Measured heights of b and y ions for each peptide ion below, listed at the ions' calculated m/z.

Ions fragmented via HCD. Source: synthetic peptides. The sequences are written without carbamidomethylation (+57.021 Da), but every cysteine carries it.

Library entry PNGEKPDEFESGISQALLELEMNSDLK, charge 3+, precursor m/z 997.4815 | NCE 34
{147.113, 534} <y1>;
{212.103, 525} <b2>;
{260.197, 291} <y2>;
{398.167, 359} <b4>;
{526.262, 595} <b5>;
{576.299, 363} <y5>;
{707.339, 449} <y6>;
{836.382, 594} <y7>;
{949.466, 678} <y8>;
{988.996, 290} <y18 2+>;
{1078.509, 999} <y9>;
{1143.495, 483} <b10>;
{1191.593, 753} <y10>;
{1287.549, 455} <b12>;
{1304.677, 514} <y11>

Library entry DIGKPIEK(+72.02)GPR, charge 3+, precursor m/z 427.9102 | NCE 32
{136.589, 4} <y2 2+>;
{175.119, 176} <y1>;
{229.118, 172} <b2>;
{256.147, 5} <b5 2+>;
{265.158, 16} <y4 2+>;
{272.172, 77} <y2>;
{286.140, 3} <b3>;
{329.193, 252} <y3>;
{386.222, 14} <y6 2+>;
{434.748, 999} <y7 2+>;
{498.795, 47} <y8 2+>;
{527.306, 684} <y9 2+>;
{529.309, 198} <y4>;
{554.306, 3} <b10 2+>;
{624.372, 20} <b6>;
{658.352, 314} <y5>;
{753.414, 25} <b7>;
{771.436, 100} <y6>;
{868.489, 856} <y7>;
{1010.552, 2} <b9>

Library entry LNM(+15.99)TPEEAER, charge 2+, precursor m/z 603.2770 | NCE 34
{175.119, 117} <y1>;
{228.134, 144} <b2>;
{304.162, 22} <y2>;
{365.672, 81} <y6 2+>;
{375.170, 74} <b3>;
{375.199, 83} <y3>;
{416.196, 12} <y7 2+>;
{476.217, 15} <b4>;
{489.713, 6} <y8 2+>;
{504.241, 85} <y4>;
{546.735, 10} <y9 2+>;
{633.284, 61} <y5>;
{702.313, 2} <b6>;
{730.337, 999} <y6>;
{831.384, 333} <y7>;
{978.420, 146} <y8>;
{1092.463, 26} <y9>

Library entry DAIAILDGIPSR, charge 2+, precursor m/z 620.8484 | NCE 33
{175.119, 146} <y1>;
{187.071, 237} <b2>;
{262.151, 8} <y2>;
{300.155, 779} <b3>;
{359.204, 503} <y3>;
{371.193, 730} <b4>;
{472.288, 67} <y4>;
{484.277, 124} <b5>;
{529.309, 852} <y5>;
{597.361, 9} <b6>;
{644.336, 566} <y6>;
{757.420, 999} <y7>;
{769.409, 14} <b8>;
{870.504, 582} <y8>;
{941.541, 773} <y9>;
{1054.625, 54} <y10>

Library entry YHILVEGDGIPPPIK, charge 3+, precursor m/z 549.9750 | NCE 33
{147.113, 77} <y1>;
{227.655, 13} <y4 2+>;
{260.197, 22} <y2>;
{276.181, 232} <y5 2+>;
{301.130, 194} <b2>;
{357.250, 176} <y3>;
{414.214, 255} <b3>;
{454.302, 450} <y4>;
{527.298, 156} <b4>;
{551.355, 999} <y5>;
{626.366, 160} <b5>;
{664.439, 16} <y6>;
{755.409, 70} <b6>;
{812.430, 22} <b7>;
{836.488, 35} <y8>;
{893.509, 13} <y9>;
{927.457, 41} <b8>;
{984.479, 343} <b9>

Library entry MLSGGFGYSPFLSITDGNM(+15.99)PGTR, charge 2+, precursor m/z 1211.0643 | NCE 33
{175.119, 244} <y1>;
{245.132, 236} <b2>;
{332.164, 143} <b3>;
{430.241, 703} <y4>;
{748.341, 367} <y7>;
{1164.531, 245} <y11>;
{1457.713, 999} <b14>

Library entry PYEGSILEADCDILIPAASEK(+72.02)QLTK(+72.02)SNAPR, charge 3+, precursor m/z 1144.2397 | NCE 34
{175.119, 218} <y1>;
{261.123, 132} <b2>;
{272.172, 663} <y2>;
{343.209, 243} <y3>;
{390.166, 249} <b3>;
{447.187, 177} <b4>;
{457.252, 193} <y4>;
{534.219, 171} <b5>;
{544.284, 705} <y5>;
{643.857, 32} <y10 2+>;
{647.304, 223} <b6>;
{744.400, 395} <y6>;
{760.388, 265} <b7>;
{845.448, 723} <y7>;
{871.458, 111} <y15 2+>;
{889.430, 301} <b8>;
{958.532, 522} <y8>;
{960.467, 143} <b9>;
{1075.494, 200} <b10>;
{1086.590, 477} <y9>;
{1286.706, 364} <y10>;
{1415.749, 160} <y11>;
{1502.781, 335} <y12>;
{1573.818, 142} <y13>;
{1644.855, 80} <y14>;
{1741.908, 999} <y15>;
{1854.992, 51} <y16>

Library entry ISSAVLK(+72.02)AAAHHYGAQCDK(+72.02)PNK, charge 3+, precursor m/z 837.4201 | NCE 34
{131.081, 35} <y2 2+>;
{147.113, 219} <y1>;
{201.123, 397} <b2>;
{261.156, 173} <y2>;
{288.155, 93} <b3>;
{358.208, 999} <y3>;
{359.193, 117} <b4>;
{458.261, 236} <b5>;
{516.743, 76} <y8 2+>;
{558.325, 523} <y4>;
{571.345, 73} <b6>

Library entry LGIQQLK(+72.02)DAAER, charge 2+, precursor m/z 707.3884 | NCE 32
{171.113, 281} <b2>;
{175.119, 999} <y1>;
{284.197, 172} <b3>;
{304.162, 218} <y2>;
{375.199, 156} <y3>;
{381.193, 172} <y6 2+>;
{412.255, 22} <b4>;
{437.735, 28} <y7 2+>;
{446.236, 483} <y4>;
{501.764, 58} <y8 2+>;
{540.314, 44} <b5>;
{561.263, 684} <y5>;
{653.398, 52} <b6>;
{761.379, 750} <y6>;
{874.463, 706} <y7>;
{968.541, 75} <b8>;
{1002.521, 752} <y8>;
{1130.580, 342} <y9>;
{1243.664, 54} <y10>;
{1300.686, 66} <y11>